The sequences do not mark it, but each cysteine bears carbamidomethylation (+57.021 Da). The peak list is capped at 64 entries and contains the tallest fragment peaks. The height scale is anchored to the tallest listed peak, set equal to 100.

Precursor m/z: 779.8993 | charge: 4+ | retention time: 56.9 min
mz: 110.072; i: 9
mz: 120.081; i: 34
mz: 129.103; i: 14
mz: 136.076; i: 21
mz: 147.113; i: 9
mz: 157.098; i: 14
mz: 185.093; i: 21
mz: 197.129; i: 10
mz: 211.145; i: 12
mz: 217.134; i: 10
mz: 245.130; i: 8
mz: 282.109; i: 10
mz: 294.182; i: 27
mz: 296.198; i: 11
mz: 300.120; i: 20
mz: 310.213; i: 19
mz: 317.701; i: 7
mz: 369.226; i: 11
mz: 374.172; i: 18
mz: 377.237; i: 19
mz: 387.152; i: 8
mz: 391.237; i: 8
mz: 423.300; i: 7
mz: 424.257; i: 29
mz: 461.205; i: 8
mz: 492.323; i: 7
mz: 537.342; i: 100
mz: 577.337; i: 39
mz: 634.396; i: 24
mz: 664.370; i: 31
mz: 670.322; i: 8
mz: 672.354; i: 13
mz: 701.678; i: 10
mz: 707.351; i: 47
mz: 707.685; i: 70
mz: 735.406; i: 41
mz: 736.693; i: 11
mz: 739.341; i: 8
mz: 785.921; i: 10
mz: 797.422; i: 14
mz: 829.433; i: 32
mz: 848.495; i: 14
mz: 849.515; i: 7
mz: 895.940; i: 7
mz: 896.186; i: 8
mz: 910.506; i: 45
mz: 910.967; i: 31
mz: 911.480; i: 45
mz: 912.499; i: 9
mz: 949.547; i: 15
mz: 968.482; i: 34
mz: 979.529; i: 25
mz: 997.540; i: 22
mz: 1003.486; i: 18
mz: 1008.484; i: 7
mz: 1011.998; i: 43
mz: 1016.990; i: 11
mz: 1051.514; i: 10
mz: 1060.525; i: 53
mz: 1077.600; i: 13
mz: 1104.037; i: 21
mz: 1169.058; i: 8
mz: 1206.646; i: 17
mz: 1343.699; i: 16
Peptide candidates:
1. IPVLNPFESPSDYSNLHEQTLASPSVFK | 95%
Modified residues: none
Formula: C142H214N34O45
Matched intensity: 84%
Cleavages seen: 23 of 27
Source protein: Protein aurora borealis (BORA, Q6PGQ7)
Residues: 19-46
Observed mass: 3115.568 Da
Identified fragments: b5 at 537.342 | y19^3+ M+1 at 707.685 | y19^2+ at 1060.525 | y19^3+ at 707.351 | b8 at 910.506 | y18^2+ at 1011.998 | y7 at 735.406 | y5 at 577.337 | y17^2+ at 968.482 | Imm-F at 120.081 | y15^2+ at 829.433 | y6 at 664.370 | y16^2+ at 910.967 | PVLN internal at 424.257 | y2 at 294.182 | b9-H2O at 979.529 | b6 at 634.396 | b9 at 997.540 | Imm-Y at 136.076 | SP internal at 185.093 | y20^2+ at 1104.037 | PSD internal at 300.120 | b3 at 310.213 | PFE internal at 374.172 | y18-NH3^2+ at 1003.486 | y11 at 1206.646 | y12 at 1343.699 | y9 at 949.547 | SP-CO internal at 157.098 | y8 at 848.495 | y1-H2O at 129.103 | y12^2+ at 672.354 | y10 at 1077.600 | b2 at 211.145 | PF-CO internal at 217.134 | y3^2+ at 197.129 | y19-H2O^2+ at 1051.514 | PSD-H2O internal at 282.109 | y14^2+ at 785.921 | Imm-H at 110.072 | y1 at 147.113 | PF internal at 245.130 | SPSD internal at 387.152 | PFES internal at 461.205 | b4 at 423.300

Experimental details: Taxonomy: Homo sapiens. The digest was prepared with trypsin. The method of fragmentation was HCD.